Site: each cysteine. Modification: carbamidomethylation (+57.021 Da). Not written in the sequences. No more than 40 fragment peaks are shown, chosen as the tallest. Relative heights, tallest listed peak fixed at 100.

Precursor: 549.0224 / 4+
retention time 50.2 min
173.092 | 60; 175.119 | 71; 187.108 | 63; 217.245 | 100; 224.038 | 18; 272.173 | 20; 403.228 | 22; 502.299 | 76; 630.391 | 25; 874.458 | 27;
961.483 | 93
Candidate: ATDVMKETEQVSDEKVLDR
Probability: 90%
PTMs: none
Elemental formula: C90H153N25O36S
Theoretical neutral mass: 2192.0631 Da
Mass error: -1.2 ppm
Matched intensity: 76%
Bond coverage: 7 of 18
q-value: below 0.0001
Source protein: DNA-directed RNA polymerase subunit alpha (rpoA, Q8DS36)
Precursor neutral mass: 2192.060 Da
Residues whose order the peaks leave open: A1-T2, D3-V11, D13-E14, L17-D18
Fragment ions: 173.092 is b2+, 175.119 is y1+, 187.108 is int VS, 403.228 is y3+, 502.299 is y4+, 630.391 is y5+, 874.458 is y7+, 961.483 is y8+

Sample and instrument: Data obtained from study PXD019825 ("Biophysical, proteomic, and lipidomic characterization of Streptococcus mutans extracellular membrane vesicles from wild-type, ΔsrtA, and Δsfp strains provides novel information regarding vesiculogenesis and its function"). The sample comes from Streptococcus mutans serotype C. Digest: trypsin. MS used: Q Exactive HF.